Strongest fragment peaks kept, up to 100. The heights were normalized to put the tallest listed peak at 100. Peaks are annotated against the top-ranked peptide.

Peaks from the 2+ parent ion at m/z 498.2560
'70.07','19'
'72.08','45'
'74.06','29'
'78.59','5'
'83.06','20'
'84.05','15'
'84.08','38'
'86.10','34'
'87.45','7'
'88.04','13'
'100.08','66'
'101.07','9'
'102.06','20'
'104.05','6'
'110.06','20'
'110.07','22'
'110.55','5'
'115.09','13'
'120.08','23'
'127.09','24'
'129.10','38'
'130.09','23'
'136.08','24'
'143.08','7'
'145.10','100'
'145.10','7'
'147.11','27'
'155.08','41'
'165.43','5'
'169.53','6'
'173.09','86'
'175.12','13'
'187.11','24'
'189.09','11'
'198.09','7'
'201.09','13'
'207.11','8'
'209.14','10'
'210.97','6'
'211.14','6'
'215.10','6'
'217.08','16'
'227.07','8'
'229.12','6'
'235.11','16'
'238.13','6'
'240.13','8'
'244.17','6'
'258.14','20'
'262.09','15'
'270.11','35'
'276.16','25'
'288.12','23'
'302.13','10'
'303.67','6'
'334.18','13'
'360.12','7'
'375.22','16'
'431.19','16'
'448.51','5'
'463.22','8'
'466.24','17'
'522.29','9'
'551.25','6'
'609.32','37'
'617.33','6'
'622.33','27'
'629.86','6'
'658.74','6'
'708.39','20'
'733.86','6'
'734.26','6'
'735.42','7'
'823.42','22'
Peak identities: 147.11 -> y1, 276.16 -> y2, 375.22 -> y3, 522.29 -> y4, 609.32 -> y5, 708.39 -> y6, 823.42 -> y7, 173.09 -> b2, 288.12 -> b3, 129.10 -> y1-18, 130.09 -> y1-17, 258.14 -> y2-18, 155.08 -> b2-18, 270.11 -> b3-18, 145.10 -> a2, 187.11 -> int VS, 189.09 -> int TD-28, 207.11 -> int SF-28, 215.10 -> int DV, 217.08 -> int TD, 229.12 -> int VE, 235.11 -> int SF, 302.13 -> int DVS, 334.18 -> int VSF, 463.22 -> int SFVE, 72.08 -> Imm-V, 74.06 -> Imm-T, 84.05 -> Imm-E-18, 84.08 -> Imm-K-17, 88.04 -> Imm-D, 102.06 -> Imm-E, 120.08 -> Imm-F
Proposed peptide: ATDVSFVEK (very strong, 99%)
Mods: none | Elemental formula: C44H70N10O16 | Monoisotopic mass: 994.4971 Da | Explained intensity: 62% | Cleavages seen: 7 of 8 | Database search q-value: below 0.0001 | Protein match: Myosin heavy chain 11 (myh11a, A0A8C4HLP8) | Location: 544-552 | Order not shown by the fragments: A1-T2

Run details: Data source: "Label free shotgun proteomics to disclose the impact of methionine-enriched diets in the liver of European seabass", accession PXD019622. The sample was prepared from Dicentrarchus labrax. Experimental condition: material: liver; time: 85 days of feeding. Digestion of the proteins employed trypsin. The instrument was Q Exactive.